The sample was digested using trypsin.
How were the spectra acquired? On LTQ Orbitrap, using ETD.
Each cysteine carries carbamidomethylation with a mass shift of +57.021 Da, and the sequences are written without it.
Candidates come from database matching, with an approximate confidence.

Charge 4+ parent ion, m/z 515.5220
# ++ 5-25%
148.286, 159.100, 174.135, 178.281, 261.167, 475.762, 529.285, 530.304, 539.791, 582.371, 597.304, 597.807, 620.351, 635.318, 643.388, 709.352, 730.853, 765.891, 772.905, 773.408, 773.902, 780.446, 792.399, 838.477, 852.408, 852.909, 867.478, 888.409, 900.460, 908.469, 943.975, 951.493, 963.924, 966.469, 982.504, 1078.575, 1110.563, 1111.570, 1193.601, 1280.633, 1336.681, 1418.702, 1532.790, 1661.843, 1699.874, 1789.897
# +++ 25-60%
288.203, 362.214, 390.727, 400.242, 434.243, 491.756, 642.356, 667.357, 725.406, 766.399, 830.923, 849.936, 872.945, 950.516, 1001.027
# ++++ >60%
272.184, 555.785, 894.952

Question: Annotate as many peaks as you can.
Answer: [(894.952, "c16++"), (555.785, "c10++"), (272.184, "z2"), (725.406, "z6"), (950.516, "z8"), (830.923, "c15++"), (642.356, "y5"), (434.243, "c8++"), (400.242, "z3"), (288.203, "y2"), (362.214, "c3"), (766.399, "c14++"), (390.727, "c7++"), (849.936, "z15++"), (491.756, "c9++"), (951.493, "c17++"), (943.975, "z17++"), (1111.570, "c10 13C"), (643.388, "c6"), (765.891, "z13++"), (159.100, "z1"), (261.167, "c2"), (1078.575, "z9"), (900.460, "z16++"), (530.304, "c5"), (1280.633, "z11"), (1193.601, "z10"), (709.352, "z12++"), (1110.563, "c10"), (780.446, "c7"), (597.807, "z10++ 13C"), (1699.874, "z15+H"), (982.504, "c9"), (867.478, "c8"), (539.791, "z9++"), (529.285, "z4"), (174.135, "c1"), (597.304, "z10++"), (1418.702, "z12+H"), (475.762, "z8++"), (838.477, "y7")]

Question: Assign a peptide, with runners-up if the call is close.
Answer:
* RSTAPLHSDQQPVPEQLR [very strong]

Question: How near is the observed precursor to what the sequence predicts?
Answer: Error -0.9 ppm vs. calculated m/z 515.5224.

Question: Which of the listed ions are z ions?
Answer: z1, z2, z3, z4, z6, z8, z9, z10, z11, z12, z13, z15, z16 and z17.

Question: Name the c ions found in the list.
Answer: c1, c2, c3, c5, c6, c7, c8, c9, c10, c14, c15, c16 and c17.

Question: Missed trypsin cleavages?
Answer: 1; cleavage was missed after R1.